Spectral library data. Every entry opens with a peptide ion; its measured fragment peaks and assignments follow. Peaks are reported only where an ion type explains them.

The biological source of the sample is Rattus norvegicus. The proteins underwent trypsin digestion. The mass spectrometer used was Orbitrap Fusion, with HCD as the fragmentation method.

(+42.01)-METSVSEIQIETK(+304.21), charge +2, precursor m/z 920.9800
146.063   26 = a1+
171.077   12 = internal TS-H2O
174.058   67 = b1+
187.108   6 = internal SV
189.087   6 = internal TS
203.103   6 = internal ET-CO
213.087   16 = internal ET-H2O
217.082   9 = internal SE
231.098   7 = internal ET
242.150   10 = internal IQ
303.101   75 = b2+
305.214   26 = cleaved tag
330.166   5 = internal SEI
353.182   6 = internal EIQ-H2O
371.192   4 = internal EIQ
376.154   8 = a3+
386.138   33 = b3-H2O+
404.148   38 = b3+
451.320   87 = y1+
473.170   100 = b4-H2O+
491.181   13 = b4+
552.367   72 = y2+
572.238   54 = b5-H2O+
659.270   11 = b6-H2O+
663.400   19 = y3-H2O+
681.410   66 = y3+
794.494   31 = y4+
904.542   9 = y5-H2O+
905.526   13 = y5-NH3+
1035.636   10 = y6+
Confidence: firm, 99%